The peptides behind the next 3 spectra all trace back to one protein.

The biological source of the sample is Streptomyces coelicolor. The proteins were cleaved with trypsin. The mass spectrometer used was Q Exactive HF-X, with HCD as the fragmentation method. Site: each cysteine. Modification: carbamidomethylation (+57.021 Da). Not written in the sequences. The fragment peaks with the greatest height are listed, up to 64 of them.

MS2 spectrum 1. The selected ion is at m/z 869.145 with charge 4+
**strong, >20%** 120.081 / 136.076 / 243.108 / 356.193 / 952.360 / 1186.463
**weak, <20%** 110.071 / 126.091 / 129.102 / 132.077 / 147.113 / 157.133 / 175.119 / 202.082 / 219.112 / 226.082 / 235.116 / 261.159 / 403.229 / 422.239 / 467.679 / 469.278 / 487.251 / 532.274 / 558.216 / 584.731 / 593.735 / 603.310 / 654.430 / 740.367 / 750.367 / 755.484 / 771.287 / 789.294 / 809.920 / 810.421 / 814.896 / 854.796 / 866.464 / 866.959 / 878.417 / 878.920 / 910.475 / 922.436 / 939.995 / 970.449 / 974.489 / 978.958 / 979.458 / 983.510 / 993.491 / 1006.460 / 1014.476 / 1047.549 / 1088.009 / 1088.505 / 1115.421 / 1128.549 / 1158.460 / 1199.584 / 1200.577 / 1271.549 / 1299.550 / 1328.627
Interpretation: ERGDDESYYAIFANSGAEAVEAAM[Oxidation]K[Acetyl]HAELDR (confident, 99%)
Assignments: 110.071 = Imm-H, 120.081 = Imm-F, 126.091 = Imm-K(ac)-NH3, 136.076 = Imm-Y, 175.119 = y(1), 202.082 = NS internal, 219.112 = FA internal, 261.159 = IF internal, 403.229 = y(3), 467.679 = b(8)-H2O++, 532.274 = y(4), 558.216 = b(9)++, 584.731 = b(10)-H2O++, 593.735 = b(10)++, 603.310 = y(5), 740.367 = y(6), 771.287 = b(7)-H2O, 789.294 = b(7), 878.417 = y(16)++, 878.920 = y(16)++ M+1, 910.475 = y(7), 952.360 = b(8), 970.449 = y(18)-NH3++, 978.958 = y(18)++, 979.458 = y(18)++ M+1, 1014.476 = y(19)++, 1088.009 = y(20)++, 1088.505 = y(20)++ M+1, 1115.421 = b(9), 1128.549 = y(9), 1186.463 = b(10), 1199.584 = y(10), 1271.549 = a(11), 1299.550 = b(11), 1328.627 = y(11)

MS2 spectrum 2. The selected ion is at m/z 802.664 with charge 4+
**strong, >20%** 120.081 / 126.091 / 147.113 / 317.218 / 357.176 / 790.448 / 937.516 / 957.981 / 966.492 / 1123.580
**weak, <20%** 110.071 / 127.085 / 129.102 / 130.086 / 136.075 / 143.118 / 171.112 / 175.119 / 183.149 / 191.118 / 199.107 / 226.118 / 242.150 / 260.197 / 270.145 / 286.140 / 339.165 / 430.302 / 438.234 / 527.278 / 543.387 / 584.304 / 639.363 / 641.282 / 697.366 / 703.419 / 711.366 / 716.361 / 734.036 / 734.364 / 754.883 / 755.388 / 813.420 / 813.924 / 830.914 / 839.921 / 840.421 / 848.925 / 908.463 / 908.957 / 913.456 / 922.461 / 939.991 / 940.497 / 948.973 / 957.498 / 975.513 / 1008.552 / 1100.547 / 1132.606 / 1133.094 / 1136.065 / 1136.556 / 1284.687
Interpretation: KPLYHGQFELAHSSTFAK[Acetyl]DAFSCLIGLK (confident, 99%)
Assignments: 110.071 = Imm-H, 120.081 = Imm-F, 126.091 = Imm-K(ac)-NH3, 129.102 = y(1)-H2O, 130.086 = y(1)-NH3, 136.075 = Imm-Y, 143.118 = Imm-K(ac), 147.113 = y(1), 171.112 = IG internal, 242.150 = AK[Acetyl] internal, 260.197 = y(2), 286.140 = K[Acetyl]D internal, 317.218 = y(3), 357.176 = AK[Acetyl]D internal, 430.302 = y(4), 543.387 = y(5), 639.363 = b(5), 703.419 = y(6), 711.366 = b(12)++, 734.036 = b(19)+++, 734.364 = b(19)+++ M+1, 754.883 = b(13)++, 755.388 = b(13)++ M+1, 790.448 = y(7), 839.921 = b(15)-H2O++, 840.421 = b(15)-NH3++, 848.925 = b(15)++, 913.456 = b(16)-H2O++, 922.461 = b(16)++, 937.516 = y(8), 948.973 = b(17)-H2O++, 957.981 = b(17)++, 1008.552 = y(9), 1100.547 = b(9), 1123.580 = y(10), 1136.065 = b(20)++, 1284.687 = b(11)

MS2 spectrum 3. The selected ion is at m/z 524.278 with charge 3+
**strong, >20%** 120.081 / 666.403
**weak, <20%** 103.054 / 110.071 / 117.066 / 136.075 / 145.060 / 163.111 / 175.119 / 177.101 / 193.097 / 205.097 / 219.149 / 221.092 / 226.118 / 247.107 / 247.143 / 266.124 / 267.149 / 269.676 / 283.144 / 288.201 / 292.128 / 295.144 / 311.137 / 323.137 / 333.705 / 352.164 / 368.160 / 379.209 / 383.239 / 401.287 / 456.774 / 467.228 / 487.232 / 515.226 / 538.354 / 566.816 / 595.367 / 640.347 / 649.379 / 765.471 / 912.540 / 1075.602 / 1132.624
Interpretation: SGFFGYFVAGHILR (confident, 99%)
Assignments: 110.071 = Imm-H, 117.066 = a(2), 120.081 = Imm-F, 136.075 = Imm-Y, 145.060 = b(2), 175.119 = y(1), 177.101 = GF-CO internal, 193.097 = GY-CO internal, 205.097 = GF internal, 219.149 = FV-CO internal, 221.092 = GY internal, 247.143 = FV internal, 266.124 = AGH internal, 267.149 = FF-CO internal, 269.676 = y(4)++, 283.144 = YF-CO internal, 288.201 = y(2), 292.128 = b(3), 295.144 = FF internal, 311.137 = YF internal, 333.705 = y(6)++, 352.164 = GFF internal, 368.160 = FGY internal, 379.209 = AGHI internal, 383.239 = y(7)++, 401.287 = y(3), 456.774 = y(8)++, 467.228 = GYFV internal, 515.226 = FFGY internal, 566.816 = y(10)++, 595.367 = y(5), 640.347 = y(11)++, 649.379 = y(6)-NH3, 666.403 = y(6), 765.471 = y(7), 912.540 = y(8), 1075.602 = y(9), 1132.624 = y(10)

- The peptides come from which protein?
  Diaminobutyrate-pyruvate aminotransferase (SCO6279, Q93S10).

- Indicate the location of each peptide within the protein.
  ERGDDESYYAIFANSGAEAVEAAMKHAELDR (106-136), KPLYHGQFELAHSSTFAKDAFSCLIGLK (354-381), SGFFGYFVAGHILR (450-463).

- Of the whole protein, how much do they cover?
  That is 73 of 518 residues, so 14%.